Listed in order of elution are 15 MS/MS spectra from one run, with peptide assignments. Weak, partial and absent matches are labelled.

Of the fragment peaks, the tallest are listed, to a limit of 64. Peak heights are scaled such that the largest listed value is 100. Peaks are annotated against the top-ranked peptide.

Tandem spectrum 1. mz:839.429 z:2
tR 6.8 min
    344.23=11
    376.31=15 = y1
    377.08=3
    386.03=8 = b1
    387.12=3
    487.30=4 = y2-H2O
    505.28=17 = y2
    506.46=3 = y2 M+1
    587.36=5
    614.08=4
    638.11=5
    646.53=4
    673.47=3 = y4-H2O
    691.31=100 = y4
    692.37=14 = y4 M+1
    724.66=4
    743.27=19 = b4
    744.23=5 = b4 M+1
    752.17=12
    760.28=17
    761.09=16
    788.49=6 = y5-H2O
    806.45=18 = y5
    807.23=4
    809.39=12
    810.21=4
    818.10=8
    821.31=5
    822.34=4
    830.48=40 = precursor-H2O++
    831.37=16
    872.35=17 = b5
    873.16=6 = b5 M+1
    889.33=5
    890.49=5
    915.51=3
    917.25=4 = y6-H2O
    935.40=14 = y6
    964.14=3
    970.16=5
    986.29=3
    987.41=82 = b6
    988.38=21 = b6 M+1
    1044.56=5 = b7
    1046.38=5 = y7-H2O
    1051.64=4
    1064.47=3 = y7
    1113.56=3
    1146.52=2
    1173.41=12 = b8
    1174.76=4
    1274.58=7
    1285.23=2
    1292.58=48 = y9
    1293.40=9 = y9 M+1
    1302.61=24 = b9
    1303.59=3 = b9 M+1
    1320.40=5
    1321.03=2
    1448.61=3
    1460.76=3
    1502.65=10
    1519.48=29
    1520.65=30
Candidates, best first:
  (+229.16)-RPMEEDGEEK(+229.16) (prob. 99%)
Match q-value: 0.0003

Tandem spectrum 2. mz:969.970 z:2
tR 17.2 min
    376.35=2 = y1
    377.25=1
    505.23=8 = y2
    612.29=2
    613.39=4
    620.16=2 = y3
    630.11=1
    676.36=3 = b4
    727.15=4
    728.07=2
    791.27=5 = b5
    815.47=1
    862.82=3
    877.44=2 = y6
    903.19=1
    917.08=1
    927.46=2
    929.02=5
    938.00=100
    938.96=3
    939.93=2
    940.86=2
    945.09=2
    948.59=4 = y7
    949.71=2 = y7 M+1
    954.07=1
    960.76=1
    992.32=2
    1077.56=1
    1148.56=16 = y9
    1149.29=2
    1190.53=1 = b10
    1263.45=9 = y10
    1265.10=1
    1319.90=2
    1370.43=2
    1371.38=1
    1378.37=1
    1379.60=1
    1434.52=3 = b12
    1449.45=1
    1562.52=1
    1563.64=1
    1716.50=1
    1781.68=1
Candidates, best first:
  (+229.16)-M(+15.99)LADDAEAGAEDEK(+229.16) (prob. 99%)
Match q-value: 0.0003

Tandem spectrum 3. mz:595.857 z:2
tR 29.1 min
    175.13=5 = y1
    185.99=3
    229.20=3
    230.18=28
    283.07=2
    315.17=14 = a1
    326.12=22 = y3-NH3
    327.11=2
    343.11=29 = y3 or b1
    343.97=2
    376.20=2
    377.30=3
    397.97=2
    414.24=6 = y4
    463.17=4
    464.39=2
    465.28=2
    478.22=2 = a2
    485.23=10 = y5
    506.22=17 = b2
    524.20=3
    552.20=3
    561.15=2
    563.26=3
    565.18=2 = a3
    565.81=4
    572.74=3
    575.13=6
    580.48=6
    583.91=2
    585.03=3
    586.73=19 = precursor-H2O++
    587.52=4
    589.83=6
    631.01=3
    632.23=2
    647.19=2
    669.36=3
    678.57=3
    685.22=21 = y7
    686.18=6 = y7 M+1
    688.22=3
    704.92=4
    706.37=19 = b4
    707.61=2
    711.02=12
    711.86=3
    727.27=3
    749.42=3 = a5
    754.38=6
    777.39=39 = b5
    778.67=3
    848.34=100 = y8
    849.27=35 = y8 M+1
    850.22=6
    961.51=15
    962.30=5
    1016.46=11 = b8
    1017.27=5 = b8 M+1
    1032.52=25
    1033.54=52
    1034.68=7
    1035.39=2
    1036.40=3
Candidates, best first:
  (+229.16)-LYSIAAPAR (prob. 99%)
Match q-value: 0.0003

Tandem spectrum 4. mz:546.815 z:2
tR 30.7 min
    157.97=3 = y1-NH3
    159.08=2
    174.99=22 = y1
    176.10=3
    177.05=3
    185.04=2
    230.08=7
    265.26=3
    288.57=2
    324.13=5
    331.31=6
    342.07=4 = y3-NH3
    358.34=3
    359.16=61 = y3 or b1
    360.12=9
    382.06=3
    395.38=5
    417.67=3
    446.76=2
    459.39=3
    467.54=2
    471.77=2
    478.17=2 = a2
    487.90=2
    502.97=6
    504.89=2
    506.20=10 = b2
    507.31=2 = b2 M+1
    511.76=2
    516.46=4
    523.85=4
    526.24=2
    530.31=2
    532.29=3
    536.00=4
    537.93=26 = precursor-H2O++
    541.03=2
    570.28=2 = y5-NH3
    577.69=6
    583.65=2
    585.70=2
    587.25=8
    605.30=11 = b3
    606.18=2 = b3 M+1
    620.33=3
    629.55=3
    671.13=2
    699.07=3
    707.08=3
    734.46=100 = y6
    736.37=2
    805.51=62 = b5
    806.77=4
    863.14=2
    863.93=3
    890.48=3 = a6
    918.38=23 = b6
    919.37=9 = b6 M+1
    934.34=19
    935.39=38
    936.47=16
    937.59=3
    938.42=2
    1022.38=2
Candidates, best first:
  (+229.16)-EFVEALR (prob. 99%)
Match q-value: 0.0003

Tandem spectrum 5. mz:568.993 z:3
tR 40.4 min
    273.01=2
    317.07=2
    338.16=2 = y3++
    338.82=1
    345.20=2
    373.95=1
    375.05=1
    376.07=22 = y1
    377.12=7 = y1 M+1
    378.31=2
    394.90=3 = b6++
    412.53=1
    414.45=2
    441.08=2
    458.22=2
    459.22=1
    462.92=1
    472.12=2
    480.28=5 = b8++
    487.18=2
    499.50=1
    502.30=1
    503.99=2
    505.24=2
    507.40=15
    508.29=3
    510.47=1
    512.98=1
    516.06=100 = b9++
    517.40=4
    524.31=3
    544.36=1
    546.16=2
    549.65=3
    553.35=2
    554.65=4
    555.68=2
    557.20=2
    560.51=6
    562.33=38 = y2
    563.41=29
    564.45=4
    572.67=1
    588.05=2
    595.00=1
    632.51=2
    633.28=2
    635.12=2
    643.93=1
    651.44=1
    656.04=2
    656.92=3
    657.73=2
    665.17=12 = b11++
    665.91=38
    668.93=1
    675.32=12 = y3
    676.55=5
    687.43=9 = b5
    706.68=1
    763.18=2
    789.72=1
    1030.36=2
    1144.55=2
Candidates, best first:
  (+229.16)-SPSSVTGNALWK(+229.16) (prob. 99%)
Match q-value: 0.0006

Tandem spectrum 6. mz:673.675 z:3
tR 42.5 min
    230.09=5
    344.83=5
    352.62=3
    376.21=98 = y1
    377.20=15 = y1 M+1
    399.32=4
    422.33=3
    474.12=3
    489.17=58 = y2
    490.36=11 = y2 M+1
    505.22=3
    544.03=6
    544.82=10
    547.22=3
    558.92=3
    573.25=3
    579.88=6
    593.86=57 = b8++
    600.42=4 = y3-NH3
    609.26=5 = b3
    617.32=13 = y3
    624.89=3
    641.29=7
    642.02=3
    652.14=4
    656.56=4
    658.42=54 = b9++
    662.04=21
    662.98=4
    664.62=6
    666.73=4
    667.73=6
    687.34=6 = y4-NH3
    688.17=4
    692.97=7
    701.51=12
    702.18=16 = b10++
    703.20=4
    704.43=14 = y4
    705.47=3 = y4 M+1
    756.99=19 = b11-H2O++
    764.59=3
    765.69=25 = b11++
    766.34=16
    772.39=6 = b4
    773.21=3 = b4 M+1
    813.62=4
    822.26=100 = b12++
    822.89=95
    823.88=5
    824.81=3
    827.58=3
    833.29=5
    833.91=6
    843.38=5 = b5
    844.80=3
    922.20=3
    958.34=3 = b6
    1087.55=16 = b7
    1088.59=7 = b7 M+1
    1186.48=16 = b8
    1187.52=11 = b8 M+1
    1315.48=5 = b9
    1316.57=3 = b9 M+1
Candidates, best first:
  (+229.16)-MTM(+15.99)YADEVESQLK(+229.16) (prob. 75%)
  (+229.16)-M(+15.99)TMYADEVESQLK(+229.16) (prob. 25%)
The peaks do not settle the modification site.

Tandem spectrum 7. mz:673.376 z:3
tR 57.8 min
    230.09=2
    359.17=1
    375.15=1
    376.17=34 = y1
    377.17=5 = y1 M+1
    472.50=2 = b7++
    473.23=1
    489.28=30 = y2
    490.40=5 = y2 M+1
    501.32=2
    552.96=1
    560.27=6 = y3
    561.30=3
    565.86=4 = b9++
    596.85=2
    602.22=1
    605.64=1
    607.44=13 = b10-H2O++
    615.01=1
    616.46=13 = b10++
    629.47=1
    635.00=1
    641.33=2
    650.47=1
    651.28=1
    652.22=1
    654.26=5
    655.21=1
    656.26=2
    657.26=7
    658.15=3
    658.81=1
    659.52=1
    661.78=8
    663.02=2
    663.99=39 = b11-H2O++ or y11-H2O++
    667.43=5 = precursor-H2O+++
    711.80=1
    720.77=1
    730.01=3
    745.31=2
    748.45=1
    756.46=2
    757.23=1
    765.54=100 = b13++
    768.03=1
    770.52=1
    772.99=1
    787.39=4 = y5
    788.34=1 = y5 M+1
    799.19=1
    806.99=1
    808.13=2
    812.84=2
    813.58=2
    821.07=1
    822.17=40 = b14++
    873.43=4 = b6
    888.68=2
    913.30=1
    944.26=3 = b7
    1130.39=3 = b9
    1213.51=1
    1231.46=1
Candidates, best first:
  (+229.16)-EDSLAQAGETINALK(+229.16) (prob. 99%)
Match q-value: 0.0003

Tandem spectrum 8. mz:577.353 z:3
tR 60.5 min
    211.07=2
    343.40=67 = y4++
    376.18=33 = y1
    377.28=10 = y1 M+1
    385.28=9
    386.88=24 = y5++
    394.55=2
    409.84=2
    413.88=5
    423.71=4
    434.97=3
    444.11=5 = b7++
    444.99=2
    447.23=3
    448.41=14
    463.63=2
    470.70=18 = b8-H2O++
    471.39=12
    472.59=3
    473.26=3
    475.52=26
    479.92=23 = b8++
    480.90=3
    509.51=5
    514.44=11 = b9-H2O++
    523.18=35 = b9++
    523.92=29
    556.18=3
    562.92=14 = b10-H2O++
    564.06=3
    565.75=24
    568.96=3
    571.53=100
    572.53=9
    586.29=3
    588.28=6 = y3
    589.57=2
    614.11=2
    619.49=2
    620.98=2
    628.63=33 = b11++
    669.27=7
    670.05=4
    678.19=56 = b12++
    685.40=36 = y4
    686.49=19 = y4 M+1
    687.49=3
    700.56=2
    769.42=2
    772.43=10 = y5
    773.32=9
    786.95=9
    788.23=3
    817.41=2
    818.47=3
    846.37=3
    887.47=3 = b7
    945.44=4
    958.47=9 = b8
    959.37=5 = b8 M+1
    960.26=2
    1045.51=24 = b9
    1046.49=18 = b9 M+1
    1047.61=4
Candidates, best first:
  (+229.16)-LASLGDTASPLVK(+229.16) (prob. 99%)
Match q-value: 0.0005

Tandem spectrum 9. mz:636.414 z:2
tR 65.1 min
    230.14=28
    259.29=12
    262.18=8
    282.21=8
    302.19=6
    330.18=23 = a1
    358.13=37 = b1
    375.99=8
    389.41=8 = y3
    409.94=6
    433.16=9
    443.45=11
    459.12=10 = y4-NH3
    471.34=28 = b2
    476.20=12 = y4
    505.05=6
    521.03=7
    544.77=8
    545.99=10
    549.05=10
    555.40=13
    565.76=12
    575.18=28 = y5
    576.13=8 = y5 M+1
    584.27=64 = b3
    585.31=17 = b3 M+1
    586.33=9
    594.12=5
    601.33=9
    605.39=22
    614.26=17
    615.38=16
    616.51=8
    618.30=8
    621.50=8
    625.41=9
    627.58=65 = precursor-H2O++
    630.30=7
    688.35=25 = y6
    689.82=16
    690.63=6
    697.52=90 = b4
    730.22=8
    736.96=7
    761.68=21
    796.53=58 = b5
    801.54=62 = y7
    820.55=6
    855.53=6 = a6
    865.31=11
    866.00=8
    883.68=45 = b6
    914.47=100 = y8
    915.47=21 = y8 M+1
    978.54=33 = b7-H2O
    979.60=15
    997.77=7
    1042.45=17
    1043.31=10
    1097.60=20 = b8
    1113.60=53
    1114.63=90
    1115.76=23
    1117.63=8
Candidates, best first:
  (+229.16)-QLLLVSLTR (prob. 99%)
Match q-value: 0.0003

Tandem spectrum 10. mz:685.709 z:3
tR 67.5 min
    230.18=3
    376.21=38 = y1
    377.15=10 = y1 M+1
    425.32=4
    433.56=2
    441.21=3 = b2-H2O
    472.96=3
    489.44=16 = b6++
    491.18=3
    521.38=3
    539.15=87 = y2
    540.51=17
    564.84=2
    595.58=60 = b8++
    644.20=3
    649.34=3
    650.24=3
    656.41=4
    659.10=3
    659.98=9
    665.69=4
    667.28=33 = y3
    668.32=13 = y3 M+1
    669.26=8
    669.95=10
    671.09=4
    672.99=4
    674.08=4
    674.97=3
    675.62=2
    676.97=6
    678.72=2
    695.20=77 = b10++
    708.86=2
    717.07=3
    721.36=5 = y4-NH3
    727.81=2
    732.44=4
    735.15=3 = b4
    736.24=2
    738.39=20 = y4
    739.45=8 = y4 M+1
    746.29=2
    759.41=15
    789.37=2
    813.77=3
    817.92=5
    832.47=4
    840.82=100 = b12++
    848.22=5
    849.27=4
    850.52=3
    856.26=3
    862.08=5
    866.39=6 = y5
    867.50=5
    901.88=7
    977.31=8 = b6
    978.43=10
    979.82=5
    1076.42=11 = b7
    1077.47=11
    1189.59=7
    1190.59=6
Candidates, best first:
  (+229.16)-DNFELEVLQAQYK(+229.16) (prob. 99%)
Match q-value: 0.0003

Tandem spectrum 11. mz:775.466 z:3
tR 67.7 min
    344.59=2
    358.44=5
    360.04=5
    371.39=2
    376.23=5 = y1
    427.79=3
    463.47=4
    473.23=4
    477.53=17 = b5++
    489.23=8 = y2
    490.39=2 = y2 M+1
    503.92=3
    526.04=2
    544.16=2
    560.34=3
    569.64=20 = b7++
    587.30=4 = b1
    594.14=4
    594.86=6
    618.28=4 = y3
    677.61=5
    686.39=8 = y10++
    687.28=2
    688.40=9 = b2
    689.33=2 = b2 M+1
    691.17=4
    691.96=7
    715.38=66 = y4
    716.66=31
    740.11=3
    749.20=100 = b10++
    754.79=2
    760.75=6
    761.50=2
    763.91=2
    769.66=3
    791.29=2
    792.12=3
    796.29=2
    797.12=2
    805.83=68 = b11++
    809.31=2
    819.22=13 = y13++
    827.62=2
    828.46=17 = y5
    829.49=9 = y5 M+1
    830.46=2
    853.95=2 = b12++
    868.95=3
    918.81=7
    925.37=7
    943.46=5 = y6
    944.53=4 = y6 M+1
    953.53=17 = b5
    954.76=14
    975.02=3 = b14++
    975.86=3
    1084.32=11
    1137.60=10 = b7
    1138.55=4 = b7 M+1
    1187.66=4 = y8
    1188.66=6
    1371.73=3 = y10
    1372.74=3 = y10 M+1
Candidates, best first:
  (+229.16)-K(+229.16)TPPAPSPFDLPELK(+229.16) (prob. 99%)
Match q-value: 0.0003

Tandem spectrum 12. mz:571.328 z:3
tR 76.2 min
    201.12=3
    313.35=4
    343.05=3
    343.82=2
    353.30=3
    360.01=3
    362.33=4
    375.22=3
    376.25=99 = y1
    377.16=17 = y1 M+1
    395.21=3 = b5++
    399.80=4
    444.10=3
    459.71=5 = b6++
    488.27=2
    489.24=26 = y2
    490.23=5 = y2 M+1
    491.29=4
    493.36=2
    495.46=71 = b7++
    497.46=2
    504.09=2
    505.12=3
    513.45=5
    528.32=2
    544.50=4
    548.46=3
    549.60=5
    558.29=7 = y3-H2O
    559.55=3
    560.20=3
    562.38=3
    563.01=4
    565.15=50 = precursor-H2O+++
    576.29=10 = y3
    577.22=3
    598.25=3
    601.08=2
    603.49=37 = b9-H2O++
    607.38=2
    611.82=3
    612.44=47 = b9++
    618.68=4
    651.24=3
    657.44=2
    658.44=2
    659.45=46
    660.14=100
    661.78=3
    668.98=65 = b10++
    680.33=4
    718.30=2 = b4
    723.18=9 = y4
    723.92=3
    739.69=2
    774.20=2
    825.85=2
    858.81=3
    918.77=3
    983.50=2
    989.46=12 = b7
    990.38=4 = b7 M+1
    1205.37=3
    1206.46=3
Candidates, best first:
  (+229.16)-DM(+15.99)LLAEAFSLK(+229.16) (prob. 99%)
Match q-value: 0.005

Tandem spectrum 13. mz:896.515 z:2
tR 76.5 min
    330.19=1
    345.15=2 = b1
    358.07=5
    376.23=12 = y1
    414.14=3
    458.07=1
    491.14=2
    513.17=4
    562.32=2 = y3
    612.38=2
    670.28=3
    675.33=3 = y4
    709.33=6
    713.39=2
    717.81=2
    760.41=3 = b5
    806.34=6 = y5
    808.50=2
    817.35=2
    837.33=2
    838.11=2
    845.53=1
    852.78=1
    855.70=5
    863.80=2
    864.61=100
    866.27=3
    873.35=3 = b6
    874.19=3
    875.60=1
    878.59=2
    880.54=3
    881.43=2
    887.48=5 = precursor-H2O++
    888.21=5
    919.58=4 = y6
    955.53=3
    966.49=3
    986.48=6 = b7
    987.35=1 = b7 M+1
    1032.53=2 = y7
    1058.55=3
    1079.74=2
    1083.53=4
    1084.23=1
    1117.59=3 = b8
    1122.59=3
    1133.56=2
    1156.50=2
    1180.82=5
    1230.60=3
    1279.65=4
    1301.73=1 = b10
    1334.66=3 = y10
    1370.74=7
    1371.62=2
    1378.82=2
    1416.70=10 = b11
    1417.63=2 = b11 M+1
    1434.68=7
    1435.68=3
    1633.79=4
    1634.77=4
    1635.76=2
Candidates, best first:
  (+229.16)-DISNTLIMLADK(+229.16) (prob. 99%)
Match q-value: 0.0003

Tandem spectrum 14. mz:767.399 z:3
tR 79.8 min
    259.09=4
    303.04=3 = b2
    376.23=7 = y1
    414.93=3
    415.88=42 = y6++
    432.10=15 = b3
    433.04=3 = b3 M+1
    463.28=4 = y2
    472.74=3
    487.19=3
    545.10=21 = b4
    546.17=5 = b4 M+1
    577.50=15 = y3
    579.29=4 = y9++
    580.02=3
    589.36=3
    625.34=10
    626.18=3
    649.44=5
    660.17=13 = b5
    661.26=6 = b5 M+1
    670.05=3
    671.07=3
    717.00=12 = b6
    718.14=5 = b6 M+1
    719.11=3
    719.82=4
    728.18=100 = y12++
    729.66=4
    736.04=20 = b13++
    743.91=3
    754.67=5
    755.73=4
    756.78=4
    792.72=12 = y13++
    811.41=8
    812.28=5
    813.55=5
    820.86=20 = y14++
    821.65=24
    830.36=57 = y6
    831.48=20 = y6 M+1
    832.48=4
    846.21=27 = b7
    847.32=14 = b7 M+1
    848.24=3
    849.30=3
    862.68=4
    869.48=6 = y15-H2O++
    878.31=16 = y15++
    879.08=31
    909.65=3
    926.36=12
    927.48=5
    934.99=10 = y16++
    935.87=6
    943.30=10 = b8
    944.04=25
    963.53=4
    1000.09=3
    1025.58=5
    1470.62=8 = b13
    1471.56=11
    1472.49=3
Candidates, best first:
  (+42.01)-MEELDGEPTVTLIPGVNSK(+229.16) (prob. 99%)
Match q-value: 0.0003

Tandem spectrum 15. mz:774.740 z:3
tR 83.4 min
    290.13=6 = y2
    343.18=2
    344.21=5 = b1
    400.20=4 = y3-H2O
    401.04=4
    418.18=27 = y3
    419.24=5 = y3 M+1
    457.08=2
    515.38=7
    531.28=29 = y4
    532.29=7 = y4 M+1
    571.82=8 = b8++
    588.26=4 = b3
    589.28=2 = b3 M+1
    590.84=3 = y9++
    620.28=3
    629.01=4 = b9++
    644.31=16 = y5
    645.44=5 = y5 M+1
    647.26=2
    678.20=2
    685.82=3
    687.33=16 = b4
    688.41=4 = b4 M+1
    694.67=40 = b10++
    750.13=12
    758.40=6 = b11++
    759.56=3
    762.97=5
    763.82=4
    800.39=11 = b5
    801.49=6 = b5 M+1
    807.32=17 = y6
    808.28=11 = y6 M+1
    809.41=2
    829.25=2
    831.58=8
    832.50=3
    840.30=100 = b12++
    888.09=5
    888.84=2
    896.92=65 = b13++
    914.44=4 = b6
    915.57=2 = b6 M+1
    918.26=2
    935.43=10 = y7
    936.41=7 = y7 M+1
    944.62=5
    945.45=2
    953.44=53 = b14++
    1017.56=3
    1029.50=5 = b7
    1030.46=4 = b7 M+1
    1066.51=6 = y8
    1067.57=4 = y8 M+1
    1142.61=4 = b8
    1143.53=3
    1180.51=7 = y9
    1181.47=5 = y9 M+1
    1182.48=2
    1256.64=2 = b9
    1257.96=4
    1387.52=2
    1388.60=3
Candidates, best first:
  (+229.16)-NPFVINDLNMQYLIQDR (prob. 99%)
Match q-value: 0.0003

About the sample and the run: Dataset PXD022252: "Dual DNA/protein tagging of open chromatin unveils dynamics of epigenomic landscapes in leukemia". The sample was taken from Homo sapiens. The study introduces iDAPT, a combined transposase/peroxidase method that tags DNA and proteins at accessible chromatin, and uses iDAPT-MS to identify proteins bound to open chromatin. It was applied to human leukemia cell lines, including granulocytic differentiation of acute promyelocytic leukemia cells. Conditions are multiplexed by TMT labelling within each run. Biotin-labelled nuclear lysates enriched on streptavidin beads, on-bead LysC/trypsin digestion, TMT labelling, pooling, basic reversed-phase fractionation into 24 fractions; nanoLC on Accucore C18, Orbitrap Fusion with SPS-MS3 TMT quantification. Sample conditions: material: nuclear lysate; extract: streptavidin enrichment of biotin-tagged chromatin proteins. Digestion: trypsin. Acquired on LTQ Orbitrap with CID. Expect fragment mass errors of up to 0.5 m/z.